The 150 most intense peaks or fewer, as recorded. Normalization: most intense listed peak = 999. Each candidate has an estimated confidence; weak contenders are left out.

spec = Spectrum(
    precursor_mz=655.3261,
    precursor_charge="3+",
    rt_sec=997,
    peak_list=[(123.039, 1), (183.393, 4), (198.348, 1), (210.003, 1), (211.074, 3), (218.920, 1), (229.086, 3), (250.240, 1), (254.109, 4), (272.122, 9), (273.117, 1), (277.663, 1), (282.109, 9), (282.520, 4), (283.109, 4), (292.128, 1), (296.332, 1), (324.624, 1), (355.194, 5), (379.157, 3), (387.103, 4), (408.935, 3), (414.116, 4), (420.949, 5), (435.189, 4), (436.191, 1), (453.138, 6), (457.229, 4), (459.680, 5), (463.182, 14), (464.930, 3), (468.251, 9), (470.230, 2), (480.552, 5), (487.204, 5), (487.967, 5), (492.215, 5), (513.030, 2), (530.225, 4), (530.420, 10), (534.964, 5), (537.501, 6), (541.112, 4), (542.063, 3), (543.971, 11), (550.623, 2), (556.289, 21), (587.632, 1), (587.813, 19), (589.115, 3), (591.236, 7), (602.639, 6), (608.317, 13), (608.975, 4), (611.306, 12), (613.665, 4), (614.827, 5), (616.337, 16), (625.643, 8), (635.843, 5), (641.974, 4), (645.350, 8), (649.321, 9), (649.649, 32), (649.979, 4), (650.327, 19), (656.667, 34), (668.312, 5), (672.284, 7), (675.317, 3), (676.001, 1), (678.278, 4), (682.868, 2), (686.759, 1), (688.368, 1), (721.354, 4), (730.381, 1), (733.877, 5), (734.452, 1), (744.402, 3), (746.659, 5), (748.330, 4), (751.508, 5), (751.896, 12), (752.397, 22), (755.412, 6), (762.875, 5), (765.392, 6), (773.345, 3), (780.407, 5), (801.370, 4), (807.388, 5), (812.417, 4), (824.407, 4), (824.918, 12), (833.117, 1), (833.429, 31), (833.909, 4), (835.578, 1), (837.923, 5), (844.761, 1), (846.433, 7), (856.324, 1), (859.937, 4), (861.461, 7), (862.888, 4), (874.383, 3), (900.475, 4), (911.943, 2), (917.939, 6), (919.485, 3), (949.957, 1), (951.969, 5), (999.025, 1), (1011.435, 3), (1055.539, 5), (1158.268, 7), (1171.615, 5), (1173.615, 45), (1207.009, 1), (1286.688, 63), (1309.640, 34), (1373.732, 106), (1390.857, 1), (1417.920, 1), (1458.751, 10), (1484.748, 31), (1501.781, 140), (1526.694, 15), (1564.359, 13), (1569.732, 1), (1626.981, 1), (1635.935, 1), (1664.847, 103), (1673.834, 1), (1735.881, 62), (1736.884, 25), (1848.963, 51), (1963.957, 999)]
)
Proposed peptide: [Delta:H(2)C(2)]-DSAYQSITHYRPVSASR, 35% / something else, 65%
Observed mass: 1962.956 Da
Assignments:
- prec, 1963.957
- y13, 1501.781
- y12, 1373.732
- y14, 1664.847
- y11, 1286.688
- y15, 1735.881
- y10, 1173.615
- prec-NH3³⁺, 649.649
- y13-NH3, 1484.748
- y15 M+1, 1736.884
- y6, 616.337
- b4, 463.182
- a3, 272.122
- y8²⁺, 468.251
- prec-H2O³⁺, 649.321
- b3-H2O, 282.109
- b5, 591.236
- y7-NH3, 755.412
- b14-H2O²⁺, 807.388
- y9-NH3, 1055.539
- PVSA internal, 355.194
- a4, 435.189
- b6, 678.278
- y15-NH3²⁺, 859.937
- prec-NH3³⁺ M+1, 649.979
- HYR internal, 457.229
- y14-NH3²⁺, 824.407
- b2-H2O, 211.074
- YQS internal, 379.157
- b9-H2O, 1011.435
- b8-H2O, 874.383
- b7-H2O, 773.345
- a4 M+1, 436.191

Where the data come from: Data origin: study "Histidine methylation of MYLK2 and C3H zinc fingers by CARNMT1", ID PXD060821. Species in the dataset: Caenorhabditis elegans and Homo sapiens. The sample: strain: Flp-In T-REx 293 (HEK293-derived). Proteins were proteolysed with trypsin. MS/MS acquired on timsTOF Pro.